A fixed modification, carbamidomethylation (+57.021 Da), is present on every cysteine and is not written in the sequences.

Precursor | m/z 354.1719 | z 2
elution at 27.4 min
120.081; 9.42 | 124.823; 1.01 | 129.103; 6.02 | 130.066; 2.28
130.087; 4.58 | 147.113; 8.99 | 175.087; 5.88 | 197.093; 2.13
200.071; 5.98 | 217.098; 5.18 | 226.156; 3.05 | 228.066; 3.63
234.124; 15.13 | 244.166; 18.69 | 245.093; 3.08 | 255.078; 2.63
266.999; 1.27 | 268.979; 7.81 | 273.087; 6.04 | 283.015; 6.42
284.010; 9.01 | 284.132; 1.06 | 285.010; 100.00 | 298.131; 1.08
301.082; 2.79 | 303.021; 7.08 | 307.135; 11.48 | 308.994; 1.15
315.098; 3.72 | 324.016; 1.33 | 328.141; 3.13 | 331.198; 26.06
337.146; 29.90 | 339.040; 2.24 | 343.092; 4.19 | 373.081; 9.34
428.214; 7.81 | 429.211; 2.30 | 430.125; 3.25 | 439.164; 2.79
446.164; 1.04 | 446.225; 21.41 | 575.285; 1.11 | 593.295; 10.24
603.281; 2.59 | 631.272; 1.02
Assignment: NFDSPK
Probability: 0.99
Other possibilities: nothing close
PTMs: none
Chemical formula: C31H46N8O11
Theoretical neutral mass: 706.3286 Da
Mass error: +0.9 ppm
Protein: Glucose 1,6-bisphosphate synthase (PGM2L1, Q6PCE3)
Residues: 509-514
Taxon: Homo sapiens
Precursor neutral mass: 706.329 Da
Stretches of unproven order: none
Annotation: 331.198 = y3, 446.225 = y4, 244.166 = y2, 234.124 = a2, 593.295 = y5, 120.081 = imm. F, 147.113 = y1, 428.214 = y4-H2O, 129.103 = y1-H2O, 130.087 = y1-NH3, 245.093 = b2-NH3, 226.156 = y2-H2O, 575.285 = y5-H2O, 446.164 = b4-H2O

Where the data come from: In terms of species, the sample is from Homo sapiens. The protein sample was treated with trypsin for digestion. The data were collected using HCD fragmentation.